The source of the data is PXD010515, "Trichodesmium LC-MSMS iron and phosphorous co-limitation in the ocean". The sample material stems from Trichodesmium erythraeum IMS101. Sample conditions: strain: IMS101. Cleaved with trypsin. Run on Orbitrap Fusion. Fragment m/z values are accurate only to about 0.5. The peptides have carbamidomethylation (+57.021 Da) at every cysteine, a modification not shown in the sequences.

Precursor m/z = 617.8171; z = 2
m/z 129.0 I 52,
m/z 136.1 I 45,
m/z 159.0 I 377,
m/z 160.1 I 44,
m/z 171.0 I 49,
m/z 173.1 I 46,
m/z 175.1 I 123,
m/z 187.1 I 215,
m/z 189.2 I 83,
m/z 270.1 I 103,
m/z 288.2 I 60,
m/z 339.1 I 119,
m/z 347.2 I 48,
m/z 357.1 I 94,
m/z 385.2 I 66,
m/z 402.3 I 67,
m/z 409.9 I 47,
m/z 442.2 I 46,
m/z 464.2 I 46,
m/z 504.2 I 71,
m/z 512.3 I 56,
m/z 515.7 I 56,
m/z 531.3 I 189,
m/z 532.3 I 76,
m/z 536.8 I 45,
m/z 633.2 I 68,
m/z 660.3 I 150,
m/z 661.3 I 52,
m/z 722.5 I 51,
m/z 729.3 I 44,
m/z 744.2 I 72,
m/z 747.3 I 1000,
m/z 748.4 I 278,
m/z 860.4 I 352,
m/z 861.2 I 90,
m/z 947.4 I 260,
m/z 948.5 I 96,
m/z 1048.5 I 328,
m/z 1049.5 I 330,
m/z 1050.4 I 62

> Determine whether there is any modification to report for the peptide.
No, none.

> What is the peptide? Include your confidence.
{"SVTSLSEENLR": "confident, 99%"}

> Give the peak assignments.
| m/z | ion |
|---|---|
| 175.1 | y1 |
| 402.3 | y3 |
| 531.3 | y4 |
| 660.3 | y5 |
| 747.3 | y6 |
| 860.4 | y7 |
| 1048.5 | y9 |
| 187.1 | b2 |
| 385.2 | y3-NH3 |
| 729.3 | y6-H2O |
| 515.7 | y9-H2O^2 |
| 357.1 | b4-H2O |
| 159.0 | a2 |
| 347.2 | a4 |
| 270.1 | b3-H2O or y2-H2O |
| 947.4 | y8 or b9 |
| 532.3 | y4+i |
| 661.3 | y5+i |
| 748.4 | y6+i |
| 861.2 | y7+i |

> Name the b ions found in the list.
b2.

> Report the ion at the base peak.
The ion y6 accounts for m/z 747.3: the last 6 residues (SEENLR), charge 1+.

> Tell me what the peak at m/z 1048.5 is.
Ion: y9. m/z: 1048.5. Corresponds to the last 9 residues (TSLSEENLR), charge 1+.

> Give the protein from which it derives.
DUF3352 domain-containing protein (Tery_0595, Q118N5), residues 256 to 266.